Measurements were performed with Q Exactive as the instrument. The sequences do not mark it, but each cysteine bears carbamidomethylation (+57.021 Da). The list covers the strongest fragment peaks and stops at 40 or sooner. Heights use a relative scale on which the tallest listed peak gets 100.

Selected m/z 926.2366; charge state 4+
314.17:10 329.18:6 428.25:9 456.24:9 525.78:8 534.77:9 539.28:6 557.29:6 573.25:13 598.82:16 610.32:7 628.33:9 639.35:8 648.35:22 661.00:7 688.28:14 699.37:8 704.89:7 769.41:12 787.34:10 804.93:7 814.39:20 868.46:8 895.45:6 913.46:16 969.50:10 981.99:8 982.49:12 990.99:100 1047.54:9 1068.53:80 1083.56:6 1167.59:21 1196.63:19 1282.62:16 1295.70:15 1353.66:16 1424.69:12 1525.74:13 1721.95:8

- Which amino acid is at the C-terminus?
  Arginine (R)

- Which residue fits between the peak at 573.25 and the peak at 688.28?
  Measured gap 115.03 versus residue mass 115.03: a match to aspartate (D).

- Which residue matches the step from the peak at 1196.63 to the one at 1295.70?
  For a gap of 99.07, the match is valine (V), with residue mass 99.07.

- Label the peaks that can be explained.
  573.25 y4, 688.28 y5, 1068.53 y9, 534.77 y9^2, 1167.59 y10, 1282.62 y11, 1353.66 y12, 1424.69 y13, 1525.74 y14, 990.99 y19^2, 661.00 y19^3, 1047.54 y20^2, 868.46 b8, 969.50 b9, 1196.63 b11, 598.82 b11^2, 1295.70 b12, 648.35 b12^2, 704.89 b13^2, 804.93 b15^2, 1721.95 b16, 981.99 y19-H2O^2, 525.78 b10-H2O^2, 639.35 b12-H2O^2, 314.17 internal LEA, 329.18 internal TVQ, 428.25 internal VTVQ, 456.24 internal PTSGL, 557.29 internal PTSGLT, 982.49 y19-H2O^2 isotope

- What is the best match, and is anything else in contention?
  KFFTSGTVTVQVLEAIPTSGLTAADVPALVDTCHR - almost certain

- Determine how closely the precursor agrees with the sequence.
  Referenced to the computed m/z of 926.2356, the error is +1.0 ppm.

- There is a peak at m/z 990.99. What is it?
  Ion y19^2 is the peak at m/z 990.99: the last 19 residues (PTSGLTAADVPALVDTCHR), charge 2+.

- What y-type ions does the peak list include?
  y4, y5, y9, y10, y11, y12, y13, y14, y19 and y20.